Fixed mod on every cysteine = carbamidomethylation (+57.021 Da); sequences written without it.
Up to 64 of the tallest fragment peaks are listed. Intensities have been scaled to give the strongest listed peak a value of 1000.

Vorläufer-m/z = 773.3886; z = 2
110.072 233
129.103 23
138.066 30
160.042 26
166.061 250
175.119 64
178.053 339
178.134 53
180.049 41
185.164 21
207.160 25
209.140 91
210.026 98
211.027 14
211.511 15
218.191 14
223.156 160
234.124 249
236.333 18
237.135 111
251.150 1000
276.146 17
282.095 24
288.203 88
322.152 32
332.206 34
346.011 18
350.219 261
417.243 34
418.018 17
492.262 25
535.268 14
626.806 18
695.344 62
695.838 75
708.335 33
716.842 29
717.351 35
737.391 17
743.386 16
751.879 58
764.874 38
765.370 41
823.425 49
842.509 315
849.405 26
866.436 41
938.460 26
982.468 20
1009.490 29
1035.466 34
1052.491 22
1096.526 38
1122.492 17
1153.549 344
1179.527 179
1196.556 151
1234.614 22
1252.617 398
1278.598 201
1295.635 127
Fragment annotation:
- 110.072: imm(H)
- 175.119: y1
- 209.140: internal HV-CO
- 223.156: a2
- 237.135: internal HV
- 251.150: b2
- 288.203: y2
- 332.206: b3-H2O
- 350.219: b3
- 417.243: y3
- 708.335: y12-NH3 2+
- 716.842: y12 2+
- 737.391: y5
- 764.874: precursor-NH3 2+
- 765.370: precursor-NH3 2+ isotope
- 849.405: y6-NH3
- 866.436: y6
- 1035.466: y8-NH3
- 1052.491: y8
- 1122.492: y9-NH3
- 1179.527: y10-NH3
- 1196.556: y10
- 1278.598: y11-NH3
- 1295.635: y11
Best candidate: LHVGSADEYR(cit)ELR (prob. 0.75) or something unlisted (prob. 0.25)
Observed mass: 1544.763 Da

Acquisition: Proteolysis was carried out with trypsin. Acquisition: HCD on Q Exactive.